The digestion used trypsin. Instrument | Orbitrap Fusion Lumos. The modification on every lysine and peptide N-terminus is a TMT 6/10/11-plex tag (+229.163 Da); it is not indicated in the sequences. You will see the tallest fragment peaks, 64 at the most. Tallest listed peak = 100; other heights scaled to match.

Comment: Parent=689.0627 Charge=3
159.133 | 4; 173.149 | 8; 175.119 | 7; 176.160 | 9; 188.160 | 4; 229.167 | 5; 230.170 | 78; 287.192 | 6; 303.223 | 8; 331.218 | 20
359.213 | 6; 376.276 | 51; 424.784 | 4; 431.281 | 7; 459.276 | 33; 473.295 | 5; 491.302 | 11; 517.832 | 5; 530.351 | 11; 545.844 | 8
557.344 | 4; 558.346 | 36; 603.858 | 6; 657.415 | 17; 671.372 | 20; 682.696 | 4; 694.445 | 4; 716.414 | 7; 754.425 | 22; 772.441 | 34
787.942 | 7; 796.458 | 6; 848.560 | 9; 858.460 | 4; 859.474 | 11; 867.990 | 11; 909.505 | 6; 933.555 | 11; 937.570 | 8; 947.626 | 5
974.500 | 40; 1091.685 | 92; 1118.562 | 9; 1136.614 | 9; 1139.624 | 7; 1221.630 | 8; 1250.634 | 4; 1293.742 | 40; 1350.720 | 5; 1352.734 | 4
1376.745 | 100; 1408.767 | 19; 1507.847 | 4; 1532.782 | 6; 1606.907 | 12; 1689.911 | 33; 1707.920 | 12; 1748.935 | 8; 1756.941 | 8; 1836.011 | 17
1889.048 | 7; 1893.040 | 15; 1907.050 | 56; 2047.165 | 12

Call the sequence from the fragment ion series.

At charge 3+, a precursor m/z of 689.0627 gives a neutral mass of 2064.166 Da.

Beginning at water plus a proton (19.018), read the y ions from the C-terminus:
y1 376.276: +357.258 = K(+229.16)
y2 491.302: +115.026 = D
y3 848.560: +357.258 = K(+229.16)
y4 947.626: +99.066 = V
y6 1091.685: +144.059 = a gap consistent with G + S
y8 1293.742: +202.057 = a gap consistent with D + S
y9 1408.767: +115.025 = D
y10 1507.847: +99.080 = V
y11 1606.907: +99.060 = V
Between the last y ion and the whole peptide (MH+): 458.27 = a gap consistent with Q + T, after taking off the terminal +229.16

b ladder from the N-terminus, baseline proton = 1.007:
b1 331.218: +330.211 = T with the terminal +229.16
b2 459.276: +128.058 = Q
b3 558.346: +99.070 = V
b4 657.415: +99.069 = V
b5 772.441: +115.026 = D
b6 859.474: +87.033 = S
b7 974.500: +115.026 = D
b9 1118.562: +144.062 = a gap consistent with G + S
b ion 1689.911: +571.349 = a stretch of undetermined residues
What is left from the last b ion to MH+ less water: 357.25 = K(+229.16)

So far the sequence reads TQVVDSD[144.062 Da]VKDK, with masses in place of the unread parts.

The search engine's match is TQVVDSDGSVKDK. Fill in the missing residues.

144.062 = GS (calculated 144.053)
The peptide's calculated mass is 2064.167 Da.

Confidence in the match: confident
Peak identities: y6 (1091.685), tag ion (230.170), y1 (376.276), y8 (1293.742), b7 (974.500), b3 (558.346), b5 (772.441), b2 (459.276), b12 (1689.911), y10²⁺ (754.425), b1 (331.218), y9 (1408.767), b4 (657.415), y11 (1606.907), y12²⁺ (867.990), a3 (530.351), y2 (491.302), b6 (859.474), b9 (1118.562), y3 (848.560), a1 (303.223), b11²⁺ (787.942), a2 (431.281), y7²⁺ (603.858), y4 (947.626), y2-H2O (473.295), y5²⁺ (517.832), y10 (1507.847), y3²⁺ (424.784)